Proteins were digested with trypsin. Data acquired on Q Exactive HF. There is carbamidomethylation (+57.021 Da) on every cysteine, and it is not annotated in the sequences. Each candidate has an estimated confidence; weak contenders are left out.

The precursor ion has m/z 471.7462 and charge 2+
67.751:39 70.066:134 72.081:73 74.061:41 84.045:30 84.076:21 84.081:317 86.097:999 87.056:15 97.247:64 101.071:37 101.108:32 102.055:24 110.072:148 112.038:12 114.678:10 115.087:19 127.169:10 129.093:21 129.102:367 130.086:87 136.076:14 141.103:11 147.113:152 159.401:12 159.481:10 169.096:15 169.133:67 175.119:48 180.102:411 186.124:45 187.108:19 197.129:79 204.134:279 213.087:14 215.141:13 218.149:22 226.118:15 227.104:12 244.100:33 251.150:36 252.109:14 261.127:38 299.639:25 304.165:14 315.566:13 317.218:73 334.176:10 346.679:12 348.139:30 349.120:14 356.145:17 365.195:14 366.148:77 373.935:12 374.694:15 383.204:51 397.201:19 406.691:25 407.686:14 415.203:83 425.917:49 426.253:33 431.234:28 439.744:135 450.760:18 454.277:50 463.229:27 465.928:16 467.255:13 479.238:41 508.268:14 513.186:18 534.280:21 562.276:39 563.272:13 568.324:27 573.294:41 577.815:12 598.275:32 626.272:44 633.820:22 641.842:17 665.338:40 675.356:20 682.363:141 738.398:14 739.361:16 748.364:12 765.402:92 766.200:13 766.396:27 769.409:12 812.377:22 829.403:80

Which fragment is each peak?
K-17 immonium (84.081) | L/I immonium (86.097) | N immonium (87.056) | K immonium (101.108) | H immonium (110.072) | y1-18 (129.102) | y1-17 (130.086) | y1 (147.113) | y2-18 (186.124) | y2-17 (187.108) | b2-64 (197.129) | y2 (204.134) | int(HL) (251.150) | int(NH) (252.109) | b2 (261.127) | y3 (317.218) | int(NHL) (365.195) | y7-64(2+) (383.204) | y7-17(2+) (406.691) | y7(2+) (415.203) | p-64(2+) (439.744) | y4 (454.277) | p-17(2+) (463.229) | int(NNHL) (479.238) | int(M[+15.9949]NNH) (513.186) | b5-64 (562.276) | y5 (568.324) | a5 (598.275) | b5 (626.272) | y6-17 (665.338) | b6-64 (675.356) | y6 (682.363) | b6 (739.361) | y7-64 (765.402) | y7-17 (812.377) | y7 (829.403)

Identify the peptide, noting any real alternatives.
LM[+15.9949]NNHLGK
Reliability: firm, 99%
Not ruled out: none found

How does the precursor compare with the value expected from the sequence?
Since the calculated m/z is 471.7449, the error works out to +2.7 ppm.

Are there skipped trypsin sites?
No.

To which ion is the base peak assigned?
m/z 86.097 = L/I immonium; the immonium ion of leucine or isoleucine.